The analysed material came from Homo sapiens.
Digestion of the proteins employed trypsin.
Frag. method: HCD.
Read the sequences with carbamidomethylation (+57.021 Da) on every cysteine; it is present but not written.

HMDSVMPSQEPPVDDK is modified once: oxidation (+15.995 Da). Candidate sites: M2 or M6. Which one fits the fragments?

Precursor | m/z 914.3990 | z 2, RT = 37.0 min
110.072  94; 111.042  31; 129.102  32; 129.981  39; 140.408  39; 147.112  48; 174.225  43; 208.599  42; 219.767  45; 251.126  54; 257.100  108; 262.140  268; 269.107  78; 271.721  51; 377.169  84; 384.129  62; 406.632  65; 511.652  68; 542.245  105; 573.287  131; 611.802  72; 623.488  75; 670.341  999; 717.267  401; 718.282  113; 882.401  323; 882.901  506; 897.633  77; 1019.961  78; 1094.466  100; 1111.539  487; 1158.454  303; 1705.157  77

M6 bears the modification, and the peptide is HMDSVM(+15.99)PSQEPPVDDK. Judged by b2 at 269.107 and b3 at 384.129, the fit is to M6 and not to M2.

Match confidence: 0.99
Annotation: [(110.072, "immonium H"), (129.102, "y1-H2O"), (147.112, "y1"), (262.140, "y2"), (269.107, "b2"), (377.169, "y3"), (384.129, "b3"), (573.287, "y5"), (670.341, "y6"), (717.267, "b6"), (882.401, "parent-CH4SO²⁺"), (882.901, "parent-CH4SO²⁺ M+1"), (1111.539, "y10"), (1158.454, "b10")]